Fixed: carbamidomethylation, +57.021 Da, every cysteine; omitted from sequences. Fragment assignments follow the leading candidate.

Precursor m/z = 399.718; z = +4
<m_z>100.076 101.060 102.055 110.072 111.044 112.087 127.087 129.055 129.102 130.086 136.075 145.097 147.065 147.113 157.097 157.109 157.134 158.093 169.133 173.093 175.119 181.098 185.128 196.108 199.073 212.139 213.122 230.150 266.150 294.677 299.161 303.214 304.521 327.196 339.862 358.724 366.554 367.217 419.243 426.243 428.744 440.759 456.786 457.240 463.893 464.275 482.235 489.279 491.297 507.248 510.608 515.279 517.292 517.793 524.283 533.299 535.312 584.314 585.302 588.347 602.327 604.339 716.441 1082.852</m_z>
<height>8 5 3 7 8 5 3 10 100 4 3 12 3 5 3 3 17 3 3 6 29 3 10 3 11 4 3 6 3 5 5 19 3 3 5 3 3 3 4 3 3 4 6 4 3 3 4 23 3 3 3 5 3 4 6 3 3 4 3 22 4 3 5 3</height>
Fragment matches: nothing assigned
Candidate: no peptide assigned

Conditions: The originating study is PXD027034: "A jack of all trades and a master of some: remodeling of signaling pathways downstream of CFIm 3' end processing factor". The sample under study is from Homo sapiens. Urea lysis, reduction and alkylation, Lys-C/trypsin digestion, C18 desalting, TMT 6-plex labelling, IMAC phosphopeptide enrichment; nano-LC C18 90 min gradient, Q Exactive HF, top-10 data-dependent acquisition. Conditions of this sample: material: cultured cells (cell line). Recorded on Q Exactive HF.